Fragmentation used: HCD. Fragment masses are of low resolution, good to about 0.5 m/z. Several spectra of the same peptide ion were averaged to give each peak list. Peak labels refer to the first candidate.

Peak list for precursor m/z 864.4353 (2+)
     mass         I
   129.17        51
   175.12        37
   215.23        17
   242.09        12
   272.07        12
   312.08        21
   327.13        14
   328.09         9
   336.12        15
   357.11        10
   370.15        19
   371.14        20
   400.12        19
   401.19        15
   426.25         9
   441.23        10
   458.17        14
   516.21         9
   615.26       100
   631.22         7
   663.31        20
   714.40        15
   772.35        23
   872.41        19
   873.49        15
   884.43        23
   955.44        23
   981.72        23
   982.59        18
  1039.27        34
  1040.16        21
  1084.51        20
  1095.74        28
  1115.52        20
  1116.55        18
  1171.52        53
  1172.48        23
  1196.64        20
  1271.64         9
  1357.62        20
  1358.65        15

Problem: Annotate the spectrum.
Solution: 615.26 (y5); 1171.52 (y11); 175.12 (y1); 955.44 (y9); 884.43 (y8); 1172.48 (y11 iso1); 371.14 (b4); 1084.51 (y10); 1357.62 (y13); 370.15 (y3-NH3); 1358.65 (y13 iso1); 714.40 (y6); 458.17 (b5); 272.07 (a3 or y2-H2O)

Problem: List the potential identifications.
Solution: DALASVSEALGVPMPDR, 99%